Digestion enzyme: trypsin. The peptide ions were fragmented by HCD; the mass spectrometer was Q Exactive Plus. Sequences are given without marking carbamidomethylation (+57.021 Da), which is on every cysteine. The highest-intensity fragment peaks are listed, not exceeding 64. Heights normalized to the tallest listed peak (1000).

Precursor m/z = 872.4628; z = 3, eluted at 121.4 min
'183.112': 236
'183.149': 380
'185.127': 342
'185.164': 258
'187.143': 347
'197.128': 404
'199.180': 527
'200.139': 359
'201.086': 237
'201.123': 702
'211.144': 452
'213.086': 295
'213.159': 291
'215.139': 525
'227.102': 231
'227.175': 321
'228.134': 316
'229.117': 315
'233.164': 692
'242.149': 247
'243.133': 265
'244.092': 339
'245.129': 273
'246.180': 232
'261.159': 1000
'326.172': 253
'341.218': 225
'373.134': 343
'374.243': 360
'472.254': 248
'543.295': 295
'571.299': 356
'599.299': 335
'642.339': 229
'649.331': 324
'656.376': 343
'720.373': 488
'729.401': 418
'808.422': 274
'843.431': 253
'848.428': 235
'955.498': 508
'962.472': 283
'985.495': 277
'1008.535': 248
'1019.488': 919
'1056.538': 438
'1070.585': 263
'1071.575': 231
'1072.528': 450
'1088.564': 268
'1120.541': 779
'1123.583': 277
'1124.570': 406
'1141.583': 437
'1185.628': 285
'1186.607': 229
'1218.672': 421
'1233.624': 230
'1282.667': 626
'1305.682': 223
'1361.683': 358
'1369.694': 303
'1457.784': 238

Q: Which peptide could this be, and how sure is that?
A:
  LLNEEPFINALGALTGNQAM[Oxidation]QQVK: high

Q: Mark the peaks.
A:
m/z 246.18: y2 +VK
m/z 374.24: y3 +Q
m/z 649.33: y5 +M[Oxidation]Q
m/z 720.37: y6 +A
m/z 848.43: y7 +Q
m/z 962.47: y8 +N
m/z 1019.49: y9 +G
m/z 1120.54: y10 +T
m/z 1233.62: y11 +L
m/z 1361.68: y13 +GA
m/z 227.18: b2 +LL
m/z 341.22: b3 +N
m/z 599.30: b5 +EE
m/z 843.43: b7 +PF
m/z 1141.58: b10 +INA
m/z 656.38: y6-CH4SO
m/z 955.50: y9-CH4SO
m/z 1056.54: y10-CH4SO
m/z 1123.58: b10-H2O
m/z 1124.57: b10-NH3
m/z 199.18: a2
m/z 242.15: int(ALG)
m/z 373.13: int(NEE)
m/z 472.25: int(PFIN)
m/z 543.30: int(PFINA)